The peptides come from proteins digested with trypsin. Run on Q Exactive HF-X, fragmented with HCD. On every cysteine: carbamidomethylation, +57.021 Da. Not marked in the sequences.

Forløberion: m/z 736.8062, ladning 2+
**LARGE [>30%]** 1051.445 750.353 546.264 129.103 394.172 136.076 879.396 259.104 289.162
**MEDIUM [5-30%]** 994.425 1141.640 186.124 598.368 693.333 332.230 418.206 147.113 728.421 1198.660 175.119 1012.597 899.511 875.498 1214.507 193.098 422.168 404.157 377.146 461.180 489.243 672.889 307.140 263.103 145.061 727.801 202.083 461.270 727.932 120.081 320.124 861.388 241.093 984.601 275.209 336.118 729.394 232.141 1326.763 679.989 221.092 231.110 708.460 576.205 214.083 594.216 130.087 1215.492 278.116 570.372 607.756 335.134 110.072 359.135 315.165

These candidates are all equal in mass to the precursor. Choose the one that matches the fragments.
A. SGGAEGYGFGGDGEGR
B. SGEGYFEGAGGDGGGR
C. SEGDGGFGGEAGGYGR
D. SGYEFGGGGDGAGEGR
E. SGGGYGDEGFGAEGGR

Chosen: E (SGGGYGDEGFGAEGGR).

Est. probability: 99%
Peak labels: 120.081 immonium F, 136.076 immonium Y, 145.061 b2, 175.119 y1, 193.098 int. GY-28, 202.083 b3, 221.092 int. GY, 231.110 a4, 232.141 y2, 241.093 b4-18, 259.104 b4, 278.116 int. GGY, 289.162 y3, 335.134 int. GGGY, 336.118 int. YGD, 394.172 a5, 404.157 b5-18, 418.206 y4, 422.168 b5, 461.180 b6-18, 489.243 y5, 546.264 y6, 576.205 b7-18, 594.216 b7, 607.756 y12^2+, 693.333 y7, 727.801 prec-18^2+, 750.353 y8, 861.388 y9-18, 879.396 y9, 994.425 y10, 1051.445 y11, 1214.507 y12
Likely interfering peptide: RLQTVPGFIEGKK, charge 2, m/z 736.93; its peaks: 147.113 y1, 275.209 y2, 332.230 y3, 461.270 y4, 598.368 b5, 875.498 y8, 899.511 b8, 1012.597 b9, 1141.640 b10, 1198.660 b11, 1326.763 b12